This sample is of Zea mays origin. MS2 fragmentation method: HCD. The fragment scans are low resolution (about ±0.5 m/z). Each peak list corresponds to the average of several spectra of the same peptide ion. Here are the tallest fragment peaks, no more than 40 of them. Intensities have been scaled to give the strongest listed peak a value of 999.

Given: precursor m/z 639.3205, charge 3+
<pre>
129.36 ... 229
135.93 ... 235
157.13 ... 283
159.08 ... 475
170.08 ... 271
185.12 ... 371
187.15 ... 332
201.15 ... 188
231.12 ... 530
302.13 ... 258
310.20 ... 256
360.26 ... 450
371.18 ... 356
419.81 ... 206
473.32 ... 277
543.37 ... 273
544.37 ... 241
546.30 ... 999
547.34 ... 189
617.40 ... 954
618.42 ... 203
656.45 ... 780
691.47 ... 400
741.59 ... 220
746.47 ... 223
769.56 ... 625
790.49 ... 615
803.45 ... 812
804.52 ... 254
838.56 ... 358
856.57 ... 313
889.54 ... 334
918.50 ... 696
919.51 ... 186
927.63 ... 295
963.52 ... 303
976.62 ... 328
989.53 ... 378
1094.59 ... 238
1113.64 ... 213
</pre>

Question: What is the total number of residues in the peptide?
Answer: It contains 20 residues.

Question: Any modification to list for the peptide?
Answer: Nope.

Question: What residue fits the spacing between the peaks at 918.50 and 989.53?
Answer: Gap: 71.03 | Match: alanine (A) | Residue mass: 71.04

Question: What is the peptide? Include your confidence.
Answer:
  DRLSALLSAADGEAGEAGGR (0.99)

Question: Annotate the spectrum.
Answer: 157.13: y1-H2O; 360.26: y4; 543.37: b5; 546.30: y6; 547.34: y6 isotope; 617.40: y7; 618.42: y7 isotope; 656.45: b6; 741.59: a7; 746.47: y8; 769.56: b7; 803.45: y9; 804.52: y9 isotope; 838.56: b8-H2O; 856.57: b8; 918.50: y10; 919.51: y10 isotope; 927.63: b9; 989.53: y11; 1113.64: b11

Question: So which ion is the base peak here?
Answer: The ion observed at m/z 546.30 is y6. It represents the last 6 residues (GEAGGR), charge 1+.

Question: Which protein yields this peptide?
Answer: DIMBOA UDP-glucosyltransferase BX8 (Bx8, Q8W2B7), residues 93 to 112.